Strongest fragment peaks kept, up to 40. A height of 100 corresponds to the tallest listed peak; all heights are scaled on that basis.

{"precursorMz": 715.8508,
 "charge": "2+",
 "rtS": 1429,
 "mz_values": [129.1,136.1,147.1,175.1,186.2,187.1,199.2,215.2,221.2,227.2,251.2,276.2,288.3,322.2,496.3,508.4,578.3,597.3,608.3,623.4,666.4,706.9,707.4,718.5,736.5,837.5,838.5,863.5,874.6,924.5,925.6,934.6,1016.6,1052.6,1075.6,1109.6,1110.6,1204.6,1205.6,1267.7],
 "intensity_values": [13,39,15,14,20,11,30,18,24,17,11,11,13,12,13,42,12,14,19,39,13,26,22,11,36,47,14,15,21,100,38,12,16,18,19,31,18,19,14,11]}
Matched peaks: 175.1 (y1), 288.3 (y2), 508.4 (y4), 623.4 (y5), 736.5 (y6), 837.5 (y7), 924.5 (y8), 1052.6 (y9), 1109.6 (y10), 1267.7 (y12), 221.2 (b2), 322.2 (b3), 718.5 (y6-H2O), 706.9 (precursor-H2O++), 838.5 (y7 M+1), 925.6 (y8 M+1), 1110.6 (y10 M+1)
Assignment: YGTGQSTIDGYLR (firm)
Modified residues: none
Elemental formula: C62H95N17O22
Theoretical neutral mass: 1429.6838 Da
Precursor mass error: +2.3 ppm
Explained intensity: 56%
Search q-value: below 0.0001
Species: Nitrosopumilus maritimus
Precursor neutral mass: 1429.687 Da
Order not shown by the fragments: G10-Y11

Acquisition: The sample was taken from Nitrosopumilus maritimus SCM1. Proteolysis was carried out with trypsin. Run on Orbitrap Fusion. Expect fragment mass errors of up to 0.5 m/z.